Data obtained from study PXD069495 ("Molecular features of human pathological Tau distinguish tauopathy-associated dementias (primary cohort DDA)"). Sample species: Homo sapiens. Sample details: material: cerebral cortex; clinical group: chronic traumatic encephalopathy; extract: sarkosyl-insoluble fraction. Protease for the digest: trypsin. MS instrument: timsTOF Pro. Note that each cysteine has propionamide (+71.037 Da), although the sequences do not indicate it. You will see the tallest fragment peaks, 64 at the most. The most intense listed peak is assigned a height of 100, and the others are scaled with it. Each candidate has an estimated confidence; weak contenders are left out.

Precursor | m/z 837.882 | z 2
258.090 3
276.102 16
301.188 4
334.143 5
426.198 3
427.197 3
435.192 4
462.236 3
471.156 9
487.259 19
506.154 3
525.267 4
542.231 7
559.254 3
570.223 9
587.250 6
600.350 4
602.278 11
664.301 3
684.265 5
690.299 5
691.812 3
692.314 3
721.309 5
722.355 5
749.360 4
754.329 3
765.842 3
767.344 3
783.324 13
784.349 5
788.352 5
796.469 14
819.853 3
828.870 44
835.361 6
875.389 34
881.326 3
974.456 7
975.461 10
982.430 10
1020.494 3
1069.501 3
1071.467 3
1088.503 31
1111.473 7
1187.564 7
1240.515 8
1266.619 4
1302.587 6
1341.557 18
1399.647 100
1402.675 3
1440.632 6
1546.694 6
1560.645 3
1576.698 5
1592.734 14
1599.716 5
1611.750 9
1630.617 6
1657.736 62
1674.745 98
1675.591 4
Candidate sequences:
- QM[Oxidation]PDVNVSWDGEGPK: 99%
Calculated monoisotopic mass: 1673.7355 Da | Share of listed intensity explained: 60% | Cleavages seen: 10 of 14 | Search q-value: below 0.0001 | From protein: Pyruvate dehydrogenase protein X component, mitochondrial (PDHX, O00330)
Identified fragments:
258.09: b2-H2O
276.10: b2
301.19: y3
426.20: PDVN internal
471.16: b4-NH3
525.27: PDVNV internal
559.25: a5
570.22: b5-NH3
587.25: b5
602.28: y6
684.27: b6-NH3
691.81: y13-NH3++
692.31: y13-NH3++ isotope
783.32: b7-NH3
788.35: y7
828.87: precursor-H2O++
875.39: y8
974.46: y9
1071.47: y10-NH3
1088.50: y10
1187.56: y11
1302.59: y12
1399.65: y13
1546.69: y14
1674.75: precursor